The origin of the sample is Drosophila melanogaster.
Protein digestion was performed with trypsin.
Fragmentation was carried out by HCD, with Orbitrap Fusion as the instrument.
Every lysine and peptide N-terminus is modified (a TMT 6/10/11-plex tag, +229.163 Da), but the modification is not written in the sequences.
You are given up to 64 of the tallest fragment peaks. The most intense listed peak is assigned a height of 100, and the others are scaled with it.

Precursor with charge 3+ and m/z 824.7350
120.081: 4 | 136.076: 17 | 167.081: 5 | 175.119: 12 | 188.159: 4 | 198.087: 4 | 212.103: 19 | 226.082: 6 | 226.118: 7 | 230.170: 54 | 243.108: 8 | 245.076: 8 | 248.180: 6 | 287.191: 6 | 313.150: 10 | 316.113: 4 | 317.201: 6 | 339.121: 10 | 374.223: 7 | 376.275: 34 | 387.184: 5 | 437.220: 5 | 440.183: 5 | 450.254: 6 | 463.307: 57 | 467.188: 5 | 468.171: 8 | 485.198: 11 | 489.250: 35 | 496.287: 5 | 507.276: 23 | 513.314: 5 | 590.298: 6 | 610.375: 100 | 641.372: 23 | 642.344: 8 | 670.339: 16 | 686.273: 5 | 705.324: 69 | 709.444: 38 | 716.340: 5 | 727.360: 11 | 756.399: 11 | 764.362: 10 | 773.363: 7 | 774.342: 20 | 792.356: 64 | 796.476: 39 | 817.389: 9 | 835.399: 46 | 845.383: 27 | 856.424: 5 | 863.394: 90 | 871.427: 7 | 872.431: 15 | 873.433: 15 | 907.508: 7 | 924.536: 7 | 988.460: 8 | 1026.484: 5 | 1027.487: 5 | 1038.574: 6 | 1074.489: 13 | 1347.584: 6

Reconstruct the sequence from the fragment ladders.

The precursor is at m/z 824.7350, its charge is 3+, and its neutral mass is 2471.183 Da.

Start at 19.018 (water plus a proton) and follow the y series from the C-terminus:
y1 376.275: +357.257 = K(+229.16)
y2 463.307: +87.032 = S
y3 610.375: +147.068 = F
y4 709.444: +99.069 = V
y5 796.476: +87.032 = S
y6 924.536: +128.060 = Q
y7 1038.574: +114.038 = N
Last y ion to MH+: 1433.62 = an open gap

b-ion ladder, read starting at the N-terminus, from a single proton (1.007):
b1 317.201: +316.194 = S with the terminal +229.16
b2 374.223: +57.022 = G
b3 489.250: +115.027 = D
b4 590.298: +101.048 = T
b5 705.324: +115.026 = D
b6 792.356: +87.032 = S
b7 863.394: +71.038 = A
b9 1074.489: +211.095 = a gap that may be N + P (this step gives no order)
b? 1347.584: +273.095 = a gap that may be S + W (this step gives no order)

Across the two ladders, b 1347.584 to the complement of y 1038.574: 87.04 = S

Together the steps give SGDTDSA<gap 211.095><gap 273.095>SNQSVFSK, with each open stretch written as its mass.

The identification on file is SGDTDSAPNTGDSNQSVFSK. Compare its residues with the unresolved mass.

PN accounts for the 211.095 gap (calc. 211.096).
TGD accounts for the 273.095 gap (calc. 273.096).
Its calculated mass is 2471.182 Da, and the precursor gives 2471.183.

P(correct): 99%
Peak labels: 610.375 is y3, 863.394 is b7, 705.324 is b5, 792.356 is b6, 463.307 is y2, 230.170 is intact tag, 835.399 is a7, 796.476 is y5, 709.444 is y4, 489.250 is b3, 376.275 is y1, 845.383 is b7-H2O, 774.342 is b6-H2O, 212.103 is PN internal, 1074.489 is b9, 485.198 is PNTGD internal, 764.362 is a6, 313.150 is PNT internal, 243.108 is NQ internal, 907.508 is y6-NH3, 924.536 is y6, 374.223 is b2, 590.298 is b4, 1038.574 is y7, 1347.584 is b12, 317.201 is b1, 120.081 is imm F